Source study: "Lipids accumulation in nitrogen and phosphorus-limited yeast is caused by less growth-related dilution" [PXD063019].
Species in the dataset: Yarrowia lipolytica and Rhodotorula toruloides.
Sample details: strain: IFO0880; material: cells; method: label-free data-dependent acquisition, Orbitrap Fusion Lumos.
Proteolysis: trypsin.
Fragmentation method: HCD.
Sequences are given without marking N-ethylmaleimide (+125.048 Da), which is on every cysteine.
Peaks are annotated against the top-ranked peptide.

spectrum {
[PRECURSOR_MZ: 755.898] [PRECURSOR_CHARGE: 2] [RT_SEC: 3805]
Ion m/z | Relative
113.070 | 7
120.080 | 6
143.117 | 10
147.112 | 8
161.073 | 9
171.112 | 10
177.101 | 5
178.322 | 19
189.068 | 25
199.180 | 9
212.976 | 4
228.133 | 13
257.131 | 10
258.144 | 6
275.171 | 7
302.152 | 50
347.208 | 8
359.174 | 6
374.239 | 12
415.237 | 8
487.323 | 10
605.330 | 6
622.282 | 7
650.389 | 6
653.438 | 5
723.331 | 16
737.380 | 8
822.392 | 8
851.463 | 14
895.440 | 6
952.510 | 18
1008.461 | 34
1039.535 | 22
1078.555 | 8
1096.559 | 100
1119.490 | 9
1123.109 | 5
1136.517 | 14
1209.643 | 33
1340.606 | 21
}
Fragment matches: {"147.112": "y1 +K", "275.171": "y2 +Q", "374.239": "y3 +V", "487.323": "y4 +L", "650.389": "y5 +Y", "851.463": "y7 +SN", "952.510": "y8 +T", "1039.535": "y9 +S", "1096.559": "y10 +G", "1209.643": "y11 +L", "605.330": "y11^2", "189.068": "b2 +GM", "302.152": "b3 +L", "415.237": "b4 +L", "258.144": "y2-NH3", "1078.555": "y10-H2O", "161.073": "a2", "143.117": "internal LG-CO", "171.112": "internal LG", "228.133": "internal VQ"}
Top candidate: GMLLGSTSNYLVQK, very high
Matched intensity: 64%
Backbone bonds with an ion: 11 of 13
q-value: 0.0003
Precursor neutral mass: 1509.781 Da